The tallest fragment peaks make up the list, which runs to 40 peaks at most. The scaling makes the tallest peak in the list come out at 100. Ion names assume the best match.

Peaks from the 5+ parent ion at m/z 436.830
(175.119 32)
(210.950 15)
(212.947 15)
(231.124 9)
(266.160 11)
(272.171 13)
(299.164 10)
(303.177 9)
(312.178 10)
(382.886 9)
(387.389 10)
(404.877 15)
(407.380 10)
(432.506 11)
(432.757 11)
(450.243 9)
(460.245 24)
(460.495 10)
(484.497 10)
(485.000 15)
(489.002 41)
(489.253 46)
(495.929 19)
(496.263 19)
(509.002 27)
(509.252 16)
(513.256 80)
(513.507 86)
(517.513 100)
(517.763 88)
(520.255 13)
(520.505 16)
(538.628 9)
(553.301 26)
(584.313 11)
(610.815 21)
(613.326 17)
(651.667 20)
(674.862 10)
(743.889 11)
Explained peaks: y7++ 489.253, y1 175.119, y8++ 553.301, y9++ 610.815, y15+++ 651.667, y11+++ iso1 496.263, y11+++ 495.929, y14+++ 613.326, y13+++ 584.313, y4++ 299.164, y10++ 674.862, y2 312.178, y12+++ 538.628, y10+++ 450.243
Peptide: LNDSHKHKDKHKDREHR
Confidence: confident, 99%
Elemental formula: C90H146N36O28 | Species: Homo sapiens | Measured neutral mass: 2179.114 Da | Order not fixed by the main ion series: L1-N2, H11-D13, R14-E15

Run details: Sample origin: Homo sapiens. The sample: strain: HEK293T; material: cells. The proteins were cleaved with trypsin. Ion dissociation was performed by HCD.